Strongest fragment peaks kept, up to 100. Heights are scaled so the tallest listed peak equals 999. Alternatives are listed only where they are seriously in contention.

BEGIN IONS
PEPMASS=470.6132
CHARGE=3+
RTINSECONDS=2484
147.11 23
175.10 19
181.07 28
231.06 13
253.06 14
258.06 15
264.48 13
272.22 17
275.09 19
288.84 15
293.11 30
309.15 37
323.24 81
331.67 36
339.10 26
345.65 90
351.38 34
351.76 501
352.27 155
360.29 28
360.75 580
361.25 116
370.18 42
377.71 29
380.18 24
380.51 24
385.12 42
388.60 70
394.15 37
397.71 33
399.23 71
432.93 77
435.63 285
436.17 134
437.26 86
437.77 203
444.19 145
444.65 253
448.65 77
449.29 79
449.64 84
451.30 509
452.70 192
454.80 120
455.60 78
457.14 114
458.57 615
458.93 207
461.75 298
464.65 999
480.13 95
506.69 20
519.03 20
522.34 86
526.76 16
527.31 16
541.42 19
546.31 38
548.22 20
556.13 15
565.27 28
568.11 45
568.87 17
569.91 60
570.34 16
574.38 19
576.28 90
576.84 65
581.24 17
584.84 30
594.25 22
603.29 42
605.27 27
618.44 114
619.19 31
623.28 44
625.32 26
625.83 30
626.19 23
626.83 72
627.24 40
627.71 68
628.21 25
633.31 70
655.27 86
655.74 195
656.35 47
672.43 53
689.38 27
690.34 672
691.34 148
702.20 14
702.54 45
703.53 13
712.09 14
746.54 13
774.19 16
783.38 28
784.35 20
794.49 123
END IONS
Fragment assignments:
464.65	prec-H2O^3+
690.34	b5
360.75	y4^2+
451.30	y1
351.76	y4-H2O^2+
444.65	b7^2+
691.34	b5 isotope
480.13	b8^2+
345.65	b5^2+
522.34	y2
623.28	y3
603.29	b4
546.31	b3
Putative peptide: [TMTpro]-GPSGSPTAK[TMTpro]
Confidence in the match: 99%
Modifications: a TMTpro tag on the N-terminus and a TMTpro tag on K9
Molecular formula: C49[13C]14H106N12[15N]4O19
Calculated monoisotopic mass: 1408.8171 Da
Error: +0.5 ppm
Bonds covered: 6 of 8
Protein match: Alpha-1,2-mannosidase (KY5_6162c, A0A291QH95)
Protein positions: 225-233
Organism: Streptomyces formicae

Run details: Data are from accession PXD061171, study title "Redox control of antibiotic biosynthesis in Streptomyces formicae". Sample origin: Streptomyces formicae. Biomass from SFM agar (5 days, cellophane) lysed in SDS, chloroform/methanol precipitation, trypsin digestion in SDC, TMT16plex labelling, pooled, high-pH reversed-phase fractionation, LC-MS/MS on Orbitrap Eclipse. The sample: material: whole-cell biomass; medium: SFM agar; time: 5 days growth. The digesting enzyme was trypsin. Measured on Orbitrap Eclipse (CID). Fragment masses are of low resolution, good to about 0.5 m/z.